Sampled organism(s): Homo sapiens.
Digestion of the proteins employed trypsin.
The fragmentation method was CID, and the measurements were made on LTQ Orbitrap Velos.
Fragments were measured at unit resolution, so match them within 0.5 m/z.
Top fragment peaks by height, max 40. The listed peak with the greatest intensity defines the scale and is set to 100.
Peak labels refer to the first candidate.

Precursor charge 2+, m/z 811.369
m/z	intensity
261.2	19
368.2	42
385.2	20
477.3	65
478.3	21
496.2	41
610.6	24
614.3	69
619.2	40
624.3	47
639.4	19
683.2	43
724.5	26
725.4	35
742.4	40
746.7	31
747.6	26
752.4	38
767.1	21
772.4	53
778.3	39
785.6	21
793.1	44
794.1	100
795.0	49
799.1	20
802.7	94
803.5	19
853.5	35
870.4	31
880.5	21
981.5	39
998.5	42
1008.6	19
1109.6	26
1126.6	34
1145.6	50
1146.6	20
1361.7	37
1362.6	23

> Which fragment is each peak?
* 261.2 = y2
* 477.3 = y4
* 614.3 = y5
* 742.4 = y6
* 870.4 = y7
* 998.5 = y8
* 1126.6 = y9
* 368.2 = b3
* 496.2 = b4
* 624.3 = b5
* 752.4 = b6
* 880.5 = b7
* 1008.6 = b8
* 1145.6 = b9
* 1361.7 = b11
* 1109.6 = y9-NH3
* 724.5 = y6-H2O or a6
* 802.7 = prec-H2O++
* 1146.6 = b9 iso1
* 1362.6 = b11 iso1

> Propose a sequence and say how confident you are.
{"(pyro)-QQQQQQQQHSENK": "99%"}

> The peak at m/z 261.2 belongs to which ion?
It is y2 at m/z 261.2: the last 2 residues (NK), charge 1+.